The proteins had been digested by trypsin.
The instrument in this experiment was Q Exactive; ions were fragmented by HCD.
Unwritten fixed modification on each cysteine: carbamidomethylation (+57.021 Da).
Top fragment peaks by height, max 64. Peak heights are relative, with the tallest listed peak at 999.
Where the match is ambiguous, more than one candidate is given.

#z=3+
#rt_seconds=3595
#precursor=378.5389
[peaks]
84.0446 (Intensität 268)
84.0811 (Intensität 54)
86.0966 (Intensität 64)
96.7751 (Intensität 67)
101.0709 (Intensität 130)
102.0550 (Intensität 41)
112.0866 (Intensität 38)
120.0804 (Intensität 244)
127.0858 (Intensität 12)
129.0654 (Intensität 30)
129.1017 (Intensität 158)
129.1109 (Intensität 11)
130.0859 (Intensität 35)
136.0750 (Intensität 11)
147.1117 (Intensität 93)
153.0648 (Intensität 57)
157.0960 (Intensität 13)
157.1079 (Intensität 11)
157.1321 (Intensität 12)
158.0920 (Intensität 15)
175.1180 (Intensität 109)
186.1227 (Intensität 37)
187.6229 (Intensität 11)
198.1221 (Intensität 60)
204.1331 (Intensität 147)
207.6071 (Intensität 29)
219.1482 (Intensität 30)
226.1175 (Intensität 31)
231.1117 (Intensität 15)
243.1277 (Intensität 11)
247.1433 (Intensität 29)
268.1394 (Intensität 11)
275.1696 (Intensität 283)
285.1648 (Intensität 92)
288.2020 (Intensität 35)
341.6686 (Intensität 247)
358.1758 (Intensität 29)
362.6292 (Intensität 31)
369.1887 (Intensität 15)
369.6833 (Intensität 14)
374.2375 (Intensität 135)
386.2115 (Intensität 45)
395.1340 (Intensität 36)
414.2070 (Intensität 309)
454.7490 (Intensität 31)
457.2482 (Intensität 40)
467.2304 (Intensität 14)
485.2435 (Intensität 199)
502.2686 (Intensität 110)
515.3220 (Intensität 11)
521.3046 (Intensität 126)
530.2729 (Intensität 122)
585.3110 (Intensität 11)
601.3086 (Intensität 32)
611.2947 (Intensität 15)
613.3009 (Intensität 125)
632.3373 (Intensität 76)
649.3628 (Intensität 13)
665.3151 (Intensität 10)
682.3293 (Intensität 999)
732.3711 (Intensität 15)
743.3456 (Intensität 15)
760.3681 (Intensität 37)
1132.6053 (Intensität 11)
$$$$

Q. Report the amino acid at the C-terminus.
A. Lysine (K)

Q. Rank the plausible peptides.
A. RQEAQFVAGK [0.99]

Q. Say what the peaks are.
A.
imm. E-H2O 84.0446
imm. K-NH3 84.0811
imm. Q 101.0709
imm. E 102.0550
imm. R-NH3 112.0866
imm. F 120.0804
y1-H2O 129.1017
a1 129.1109
y1-NH3 130.0859
y1 147.1117
y2-H2O 186.1227
y4^2+ 187.6229
y2 204.1331
b3^2+ 207.6071
b4^2+ 243.1277
b2-NH3 268.1394
y3 275.1696
b2 285.1648
y4 374.2375
a3 386.2115
b3 414.2070
a4 457.2482
b4-H2O 467.2304
b4 485.2435
y5 521.3046
a5 585.3110
b5 613.3009
y6-NH3 632.3373
y6 649.3628
a6 732.3711
b6-NH3 743.3456
b6 760.3681